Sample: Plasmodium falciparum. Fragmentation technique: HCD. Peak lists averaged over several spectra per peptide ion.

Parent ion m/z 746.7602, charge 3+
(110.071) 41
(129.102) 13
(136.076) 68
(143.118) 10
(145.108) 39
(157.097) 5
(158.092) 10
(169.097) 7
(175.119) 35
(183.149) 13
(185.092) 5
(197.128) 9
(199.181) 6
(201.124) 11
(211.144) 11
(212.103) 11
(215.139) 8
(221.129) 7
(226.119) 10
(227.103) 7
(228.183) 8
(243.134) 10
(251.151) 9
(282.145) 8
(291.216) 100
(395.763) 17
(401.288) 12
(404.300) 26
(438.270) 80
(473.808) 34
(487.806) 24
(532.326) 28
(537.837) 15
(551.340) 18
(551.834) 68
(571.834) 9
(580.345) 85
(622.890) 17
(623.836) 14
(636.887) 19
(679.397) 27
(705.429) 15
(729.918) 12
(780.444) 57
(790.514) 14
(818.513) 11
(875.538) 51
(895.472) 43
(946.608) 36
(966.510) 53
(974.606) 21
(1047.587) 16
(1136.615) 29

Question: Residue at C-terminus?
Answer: Arginine, written R.

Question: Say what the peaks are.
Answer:
| m/z | ion |
|---|---|
| 175.119 | y1 |
| 401.288 | y3 |
| 532.326 | y4 |
| 679.397 | y5 |
| 780.444 | y6 |
| 895.472 | y7 |
| 966.510 | y8 |
| 1136.615 | y10 |
| 438.270 | b2 |
| 705.429 | b5 |
| 818.513 | b6 |
| 875.538 | b7 |
| 974.606 | b8 |
| 487.806 | b8^2 |
| 551.834 | b9^2 |
| 580.345 | b10^2 |
| 636.887 | b11^2 |
| 729.918 | b13^2 |
| 158.092 | y1-NH3 |
| 623.836 | y11-H2O^2 |
| 571.834 | b10-NH3^2 |
| 790.514 | a6 |
| 946.608 | a8 |
| 129.102 | internal GV-CO |
| 157.097 | internal GV |
| 183.149 | internal PI-CO |
| 211.144 | internal PI |
| 110.071 | imm. H |
| 145.108 | intact tag |

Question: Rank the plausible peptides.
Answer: [iTRAQ4plex]-HRPIGIGVQGLADTFMLLR [almost certain, 99%]

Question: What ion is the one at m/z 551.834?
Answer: m/z 551.834 represents b9^2, namely the first 9 residues (HRPIGIGVQ), charge 2+.

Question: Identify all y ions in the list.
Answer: y1, y3, y4, y5, y6, y7, y8 and y10.

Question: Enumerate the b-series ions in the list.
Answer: b2, b5, b6, b7, b8, b9, b10, b11 and b13.